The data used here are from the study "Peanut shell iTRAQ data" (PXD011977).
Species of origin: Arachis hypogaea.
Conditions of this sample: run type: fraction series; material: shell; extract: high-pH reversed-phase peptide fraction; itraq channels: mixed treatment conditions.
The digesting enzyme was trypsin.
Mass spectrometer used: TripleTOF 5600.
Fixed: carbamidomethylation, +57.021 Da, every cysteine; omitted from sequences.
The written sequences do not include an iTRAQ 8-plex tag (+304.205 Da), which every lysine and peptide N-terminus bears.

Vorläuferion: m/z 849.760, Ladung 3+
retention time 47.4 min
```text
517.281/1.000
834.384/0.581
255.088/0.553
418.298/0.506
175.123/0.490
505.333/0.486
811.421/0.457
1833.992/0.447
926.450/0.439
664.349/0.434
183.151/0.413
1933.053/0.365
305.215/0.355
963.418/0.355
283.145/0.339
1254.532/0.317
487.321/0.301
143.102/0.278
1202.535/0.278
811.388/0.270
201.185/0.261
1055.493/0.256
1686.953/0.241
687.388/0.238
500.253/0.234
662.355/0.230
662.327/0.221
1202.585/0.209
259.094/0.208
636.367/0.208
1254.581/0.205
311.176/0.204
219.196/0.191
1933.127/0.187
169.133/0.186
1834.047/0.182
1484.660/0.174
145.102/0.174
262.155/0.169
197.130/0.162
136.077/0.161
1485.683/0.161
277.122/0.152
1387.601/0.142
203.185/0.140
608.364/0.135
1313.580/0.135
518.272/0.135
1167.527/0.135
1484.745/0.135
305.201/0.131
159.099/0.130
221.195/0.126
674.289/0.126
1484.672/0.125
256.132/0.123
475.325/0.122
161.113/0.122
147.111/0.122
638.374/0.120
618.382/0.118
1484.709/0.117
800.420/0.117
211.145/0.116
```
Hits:
- ISM[+15.9949]PVNTPGQFEDFFPASSR | probable
Elemental formula: C107[13C]7H171N28[15N]O35S
Theoretical neutral mass: 2546.2418 Da
Share of listed intensity explained: 40%
Bond coverage: 10 of 19
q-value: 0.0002
Observed mass: 2546.258 Da
Peaks accounted for: 175.123 y1; 256.132 int(TPG); 262.155 y2; 283.145 int(PGQ); 305.215 whole tag; 311.176 int(PVN); 418.298 b1; 487.321 b2-18; 500.253 y5-17; 505.333 b2; 517.281 y5; 664.349 y6; 674.289 int(PGQFED); 811.421 y7; 926.450 y8; 1055.493 y9; 1313.580 y11-17; 1484.672 y13; 1485.683 y13 M+1